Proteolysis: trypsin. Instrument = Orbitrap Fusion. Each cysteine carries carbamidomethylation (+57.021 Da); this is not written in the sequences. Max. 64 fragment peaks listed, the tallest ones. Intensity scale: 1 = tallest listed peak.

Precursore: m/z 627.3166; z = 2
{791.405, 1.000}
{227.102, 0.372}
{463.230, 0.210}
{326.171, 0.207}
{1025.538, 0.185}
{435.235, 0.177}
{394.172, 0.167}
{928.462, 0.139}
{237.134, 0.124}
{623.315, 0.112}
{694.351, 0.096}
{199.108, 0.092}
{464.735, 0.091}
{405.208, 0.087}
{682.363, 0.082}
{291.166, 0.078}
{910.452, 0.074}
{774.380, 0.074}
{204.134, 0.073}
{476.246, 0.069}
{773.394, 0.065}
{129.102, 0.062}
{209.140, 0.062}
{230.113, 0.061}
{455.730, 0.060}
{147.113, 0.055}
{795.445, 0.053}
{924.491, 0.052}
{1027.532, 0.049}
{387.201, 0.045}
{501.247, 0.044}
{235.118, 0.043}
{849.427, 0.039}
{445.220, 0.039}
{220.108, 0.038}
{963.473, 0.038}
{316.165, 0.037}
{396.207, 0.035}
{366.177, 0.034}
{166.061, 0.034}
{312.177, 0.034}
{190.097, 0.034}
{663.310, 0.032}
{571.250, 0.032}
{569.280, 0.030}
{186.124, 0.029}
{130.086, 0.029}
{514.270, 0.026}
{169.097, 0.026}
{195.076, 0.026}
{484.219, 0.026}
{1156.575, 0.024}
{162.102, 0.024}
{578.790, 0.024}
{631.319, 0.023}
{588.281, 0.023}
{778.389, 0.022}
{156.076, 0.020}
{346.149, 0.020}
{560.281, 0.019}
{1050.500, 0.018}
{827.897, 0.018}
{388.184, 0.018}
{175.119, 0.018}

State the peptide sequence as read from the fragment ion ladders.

Precursor m/z 627.3166 at 2+ works out to 1252.619 Da neutral mass.

y series, read from the C-terminus, starting from water plus a proton (19.018):
y1 147.113: +128.095 = K
y2 204.134: +57.021 = G
y3 291.166: +87.032 = S
y4 405.208: +114.042 = N
y5 476.246: +71.038 = A
y6 623.315: +147.069 = F
y7 694.351: +71.036 = A
y8 791.405: +97.054 = P
y9 928.462: +137.057 = H
y10 1027.532: +99.070 = V
y11 1156.575: +129.043 = E
Step from the last y ion to MH+: 97.05 = P

b series from the N-terminal end, starting value H+ (1.007):
b2 227.102: +226.095 = a gap, perhaps E + P
b3 326.171: +99.069 = V
b4 463.230: +137.059 = H
b5 560.281: +97.051 = P
b6 631.319: +71.038 = A
b7 778.389: +147.070 = F
b8 849.427: +71.038 = A
b9 963.473: +114.046 = N
b10 1050.500: +87.027 = S
The gap from the last b ion to the whole peptide (MH+, less water) is 185.12, which corresponds to a gap, perhaps G + K

The sequence assigned to this spectrum is PEVHPAFANSGK, and its computed mass is 1252.620 Da.

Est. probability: 0.99
Interpreted peaks:
mz,ion
791.41,y8
227.10,b2
463.23,b4
326.17,b3
435.24,a4
928.46,y9
237.13,int. VH
623.32,y6
694.35,y7
199.11,a2
464.74,y9^2
405.21,y4
291.17,y3
910.45,y9-18
774.38,y8-17
204.13,y2
476.25,y5
773.39,y8-18
129.10,y1-18
209.14,int. VH-28
455.73,y9-18^2
147.11,y1
1027.53,y10
387.20,y4-18
501.25,int. PAFAN
235.12,int. HP
849.43,b8
445.22,b4-18
963.47,b9
316.17,b6^2
396.21,y8^2
366.18,int. EVH
186.12,y2-18
130.09,y1-17
514.27,y10^2
169.10,int. PA
1156.58,y11
578.79,y11^2
631.32,b6
588.28,int. PAFANS
778.39,b7
560.28,b5
1050.50,b10
388.18,y4-17